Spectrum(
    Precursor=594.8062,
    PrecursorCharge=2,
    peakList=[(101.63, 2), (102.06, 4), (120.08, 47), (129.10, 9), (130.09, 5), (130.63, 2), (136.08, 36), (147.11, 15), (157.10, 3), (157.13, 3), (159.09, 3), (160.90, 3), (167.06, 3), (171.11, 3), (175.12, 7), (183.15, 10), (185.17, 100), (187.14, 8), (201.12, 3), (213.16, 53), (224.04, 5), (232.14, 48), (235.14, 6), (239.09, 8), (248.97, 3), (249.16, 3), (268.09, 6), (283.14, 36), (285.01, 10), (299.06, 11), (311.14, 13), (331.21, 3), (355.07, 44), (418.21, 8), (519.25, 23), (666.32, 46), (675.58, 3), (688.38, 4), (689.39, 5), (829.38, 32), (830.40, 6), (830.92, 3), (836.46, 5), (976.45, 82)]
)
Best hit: VIFYFTADGR (very high)
Mods: none | Calculated monoisotopic mass: 1187.5975 Da | Precursor mass error: +0.3 ppm | Share of listed intensity explained: 73% | Cleavages seen: 7 of 9 | Protein match: Stage 0 sporulation protein YaaT (yaaT, P37541) | Residues: 114-123 | Order not fixed by the main ion series: V1-I2, A7-D8
Matched peaks:
120.08	Imm-F
136.08	Imm-Y
175.12	y1+
185.17	a2+
213.16	b2+
232.14	y2+
283.14	internal FY-CO
311.14	internal FY
418.21	y4+
519.25	y5+
666.32	y6+
829.38	y7+
976.45	y8+

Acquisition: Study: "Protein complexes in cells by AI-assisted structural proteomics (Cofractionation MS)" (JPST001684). Organism: Bacillus subtilis subsp. subtilis str. 168. Experimental condition: strain: 168. Proteins were cut into peptides with trypsin. For these measurements the instrument was Q Exactive.